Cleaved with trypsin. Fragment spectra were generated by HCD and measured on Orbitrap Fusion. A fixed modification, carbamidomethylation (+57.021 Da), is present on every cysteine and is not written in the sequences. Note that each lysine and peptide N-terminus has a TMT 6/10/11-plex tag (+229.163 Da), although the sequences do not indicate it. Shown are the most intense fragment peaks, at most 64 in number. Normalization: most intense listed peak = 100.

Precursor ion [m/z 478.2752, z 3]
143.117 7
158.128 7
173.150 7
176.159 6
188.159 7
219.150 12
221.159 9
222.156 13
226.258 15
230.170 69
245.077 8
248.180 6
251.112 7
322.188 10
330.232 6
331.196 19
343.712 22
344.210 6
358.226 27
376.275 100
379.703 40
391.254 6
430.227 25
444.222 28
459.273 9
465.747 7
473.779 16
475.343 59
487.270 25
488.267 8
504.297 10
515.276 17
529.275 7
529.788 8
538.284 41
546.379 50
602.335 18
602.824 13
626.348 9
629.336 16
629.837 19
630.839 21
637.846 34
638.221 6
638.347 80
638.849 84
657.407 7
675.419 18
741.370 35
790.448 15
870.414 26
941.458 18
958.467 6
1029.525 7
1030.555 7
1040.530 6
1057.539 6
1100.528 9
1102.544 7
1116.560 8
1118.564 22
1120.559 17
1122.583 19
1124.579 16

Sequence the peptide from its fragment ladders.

Precursor m/z 478.2752, charge 3+, neutral mass 1431.804 Da.

y series | from C-terminus | start H2O + H+ (19.018):
y1 376.275: +357.257 = K(+229.16)
y2 475.343: +99.068 = V
y3 546.379: +71.036 = A
y4 675.419: +129.040 = E
y5 790.448: +115.029 = D
The gap from the last y ion to the whole peptide (MH+) is 642.36, which corresponds to a gap (residues unknown)

b series (read from the N-terminus; start 1.007, a proton):
b1 358.226: +357.219 = Q with the terminal +229.16
b2 487.270: +129.044 = E
b ion 958.467: +471.197 = a gap (residues unknown)
b ion 1057.539: +99.072 = V
(MH+ - H2O) less the final b ion: 357.26 = K(+229.16)

The complement of y 790.448 lies 156.10 from b 487.270: R

Peptide: QERDEAVK | calculated mass: 1431.809 Da.

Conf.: 99%
Fragment annotation: whole tag = 230.170; internal DE = 245.077; b3^2 = 322.188; a1 = 330.232; b1 = 358.226; y1 = 376.275; b4^2 = 379.703; b5^2 = 444.222; a2 = 459.273; y6^2 = 473.779; y2 = 475.343; b2 = 487.270; b7^2 = 529.275; y7-NH3^2 = 529.788; y3 = 546.379; b3-NH3 = 626.348; y4-H2O = 657.407; y4 = 675.419; b4-NH3 = 741.370; y5 = 790.448; b5-NH3 = 870.414; b6-NH3 = 941.458; b6 = 958.467; b7-NH3 = 1040.530; b7 = 1057.539